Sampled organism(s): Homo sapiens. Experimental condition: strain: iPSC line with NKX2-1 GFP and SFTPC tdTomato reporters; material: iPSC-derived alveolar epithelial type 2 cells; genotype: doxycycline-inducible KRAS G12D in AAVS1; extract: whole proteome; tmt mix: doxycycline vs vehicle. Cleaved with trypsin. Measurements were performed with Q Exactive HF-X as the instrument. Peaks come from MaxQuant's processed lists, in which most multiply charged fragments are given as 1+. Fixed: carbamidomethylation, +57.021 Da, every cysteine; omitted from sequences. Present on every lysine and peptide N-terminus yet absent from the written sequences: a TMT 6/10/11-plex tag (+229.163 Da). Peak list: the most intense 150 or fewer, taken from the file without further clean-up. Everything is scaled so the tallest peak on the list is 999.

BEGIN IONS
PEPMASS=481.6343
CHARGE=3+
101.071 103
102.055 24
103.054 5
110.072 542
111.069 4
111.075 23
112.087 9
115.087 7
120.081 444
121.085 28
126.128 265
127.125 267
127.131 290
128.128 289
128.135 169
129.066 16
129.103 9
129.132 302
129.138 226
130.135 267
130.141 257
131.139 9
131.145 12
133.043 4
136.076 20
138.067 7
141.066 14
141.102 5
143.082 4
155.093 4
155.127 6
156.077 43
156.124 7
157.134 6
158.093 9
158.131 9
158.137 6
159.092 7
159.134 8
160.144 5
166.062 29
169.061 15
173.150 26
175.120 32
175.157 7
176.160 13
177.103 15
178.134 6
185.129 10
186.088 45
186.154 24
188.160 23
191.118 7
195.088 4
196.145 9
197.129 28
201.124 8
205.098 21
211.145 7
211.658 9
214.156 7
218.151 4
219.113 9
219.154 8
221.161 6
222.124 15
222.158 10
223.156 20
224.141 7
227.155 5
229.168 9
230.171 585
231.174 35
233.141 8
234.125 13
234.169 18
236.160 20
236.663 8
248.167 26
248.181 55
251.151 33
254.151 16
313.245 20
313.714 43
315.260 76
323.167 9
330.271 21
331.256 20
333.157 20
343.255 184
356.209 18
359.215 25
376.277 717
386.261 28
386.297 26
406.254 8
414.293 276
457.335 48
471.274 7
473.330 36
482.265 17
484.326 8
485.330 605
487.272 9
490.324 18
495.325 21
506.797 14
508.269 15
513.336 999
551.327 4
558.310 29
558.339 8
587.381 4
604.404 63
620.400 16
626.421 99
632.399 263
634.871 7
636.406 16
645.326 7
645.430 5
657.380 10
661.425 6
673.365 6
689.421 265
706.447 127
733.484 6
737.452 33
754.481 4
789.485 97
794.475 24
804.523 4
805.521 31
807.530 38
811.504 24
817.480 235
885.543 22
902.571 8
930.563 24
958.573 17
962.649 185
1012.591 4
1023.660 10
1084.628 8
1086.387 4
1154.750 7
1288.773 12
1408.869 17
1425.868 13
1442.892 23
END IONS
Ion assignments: 376.277 [y1 +K]; 513.336 [y2 +H]; 626.421 [y3 +L]; 313.714 [y3 2+]; 754.481 [y4 +Q]; 811.504 [y5 +G]; 406.254 [y5 2+]; 958.573 [y6 +F]; 343.255 [b1 +L]; 414.293 [b2 +A]; 485.330 [b3 +A]; 632.399 [b4 +F]; 689.421 [b5 +G]; 817.480 [b6 +Q]; 930.563 [b7 +L]; 495.325 [y2-H2O]; 737.452 [y4-NH3]; 794.475 [y5-NH3]; 471.274 [y6-NH3 2+]; 506.797 [y7-NH3 2+]; 315.260 [a1]; 386.297 [a2]; 457.335 [a3]; 604.404 [a4]; 661.425 [a5]; 789.485 [a6]; 902.571 [a7]; 1442.892 [parent]; 115.087 [internal AA-CO]; 143.082 [internal AA]; 158.093 [internal GQ-CO]; 177.103 [internal FG-CO]; 186.088 [internal GQ]; 191.118 [internal AF-CO]; 205.098 [internal FG]; 219.113 [internal AF]; 223.156 [internal LH-CO]; 251.151 [internal LH]; 333.157 [internal FGQ]; 101.071 [Q immonium]; 110.072 [H immonium]; 120.081 [F immonium]; 230.171 [cleaved tag]; 126.128 [reporter ion]; 127.125 [reporter ion]; 127.131 [reporter ion]; 128.128 [reporter ion]; 128.135 [reporter ion]; 129.132 [reporter ion]; 129.138 [reporter ion]; 130.135 [reporter ion]; 130.141 [reporter ion]; 131.139 [reporter ion]; 131.145 [reporter ion]; 111.075 [H immonium isotope]; 121.085 [F immonium isotope]; 231.174 [cleaved tag isotope]
Match: LAAFGQLHK (almost certain, 99%)
Molecular formula: C62[13C]8H113N15[15N]2O15
Calculated monoisotopic mass: 1441.8811 Da
Precursor error: -0.0 ppm
Explained intensity: 85%
Backbone bonds with an ion: 8 of 8